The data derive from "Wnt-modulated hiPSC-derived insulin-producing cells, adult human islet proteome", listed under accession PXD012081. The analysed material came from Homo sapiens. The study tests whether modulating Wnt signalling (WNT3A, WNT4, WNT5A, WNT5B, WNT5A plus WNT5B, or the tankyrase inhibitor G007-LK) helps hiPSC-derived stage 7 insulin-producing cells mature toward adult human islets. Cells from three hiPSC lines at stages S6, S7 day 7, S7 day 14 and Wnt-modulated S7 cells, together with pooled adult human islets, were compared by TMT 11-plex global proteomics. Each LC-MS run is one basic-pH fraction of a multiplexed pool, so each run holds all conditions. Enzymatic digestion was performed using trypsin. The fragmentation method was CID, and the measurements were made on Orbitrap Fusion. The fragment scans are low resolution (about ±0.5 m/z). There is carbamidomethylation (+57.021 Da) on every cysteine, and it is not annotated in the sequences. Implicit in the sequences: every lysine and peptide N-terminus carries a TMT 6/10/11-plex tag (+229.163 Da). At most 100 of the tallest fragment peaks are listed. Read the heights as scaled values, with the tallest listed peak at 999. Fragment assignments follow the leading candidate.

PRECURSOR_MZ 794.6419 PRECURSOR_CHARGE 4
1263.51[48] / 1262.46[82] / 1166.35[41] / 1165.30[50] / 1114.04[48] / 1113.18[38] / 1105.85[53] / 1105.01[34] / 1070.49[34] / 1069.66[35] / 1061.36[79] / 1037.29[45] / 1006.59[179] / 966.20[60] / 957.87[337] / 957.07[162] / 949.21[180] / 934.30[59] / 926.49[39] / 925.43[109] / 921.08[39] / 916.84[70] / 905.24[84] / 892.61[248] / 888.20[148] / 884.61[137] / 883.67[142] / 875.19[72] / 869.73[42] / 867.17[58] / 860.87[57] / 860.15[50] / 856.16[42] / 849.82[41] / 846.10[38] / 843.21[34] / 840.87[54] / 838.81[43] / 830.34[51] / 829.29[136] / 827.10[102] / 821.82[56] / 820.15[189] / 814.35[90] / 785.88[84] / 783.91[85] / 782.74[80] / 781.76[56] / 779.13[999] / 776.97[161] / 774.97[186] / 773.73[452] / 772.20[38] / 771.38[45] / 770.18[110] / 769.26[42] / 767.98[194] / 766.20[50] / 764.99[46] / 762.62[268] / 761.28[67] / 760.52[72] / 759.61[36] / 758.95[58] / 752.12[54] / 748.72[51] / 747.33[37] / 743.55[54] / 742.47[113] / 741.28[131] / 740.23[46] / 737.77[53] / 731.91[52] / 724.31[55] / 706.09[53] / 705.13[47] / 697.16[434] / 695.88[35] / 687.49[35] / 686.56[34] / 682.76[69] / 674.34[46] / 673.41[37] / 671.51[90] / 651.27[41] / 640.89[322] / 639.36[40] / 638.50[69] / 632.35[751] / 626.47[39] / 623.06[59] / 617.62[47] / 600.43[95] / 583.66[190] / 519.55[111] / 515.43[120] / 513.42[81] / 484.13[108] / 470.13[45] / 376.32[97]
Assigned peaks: 376.32 [y1 +K]; 513.42 [y2 +H]; 600.43 [y3 +S]; 671.51 [y4 +A]; 827.10 [y12 2+]; 892.61 [y13 2+ +M]; 949.21 [y14 2+ +I]; 515.43 [b3 +IGD]; 829.29 [b5 +WQ]; 484.13 [b6 2+ +H]; 519.55 [b7 2+ +A]; 697.16 [b10 2+ +QNI]; 762.62 [b11 2+ +M]; 820.15 [b12 2+ +D]; 957.87 [b14 2+ +QM(+15.99)]; 583.66 [b8 2+ or y8 2+]; 883.67 [y13-H2O 2+ or b13 2+]; 1262.46 [y9 or b9-NH3]; 830.34 [b5 isotope]
Proposed peptide: IGDWQHAQNIMDQM(+15.99)PPYYAASHK
Assignment confidence: confident
Monoisotopic mass: 3174.5421 Da; Precursor mass error: -1.1 ppm; Share of listed intensity explained: 29%; Backbone bonds with an ion: 13 of 22; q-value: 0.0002; From protein: THO complex subunit 2 (THOC2, Q8NI27); Location: 355-377; Observed mass: 3174.538 Da; Residues whose order the peaks leave open: I1-D3, W4-Q5, Q8-N9, Q13-M14, P15-A19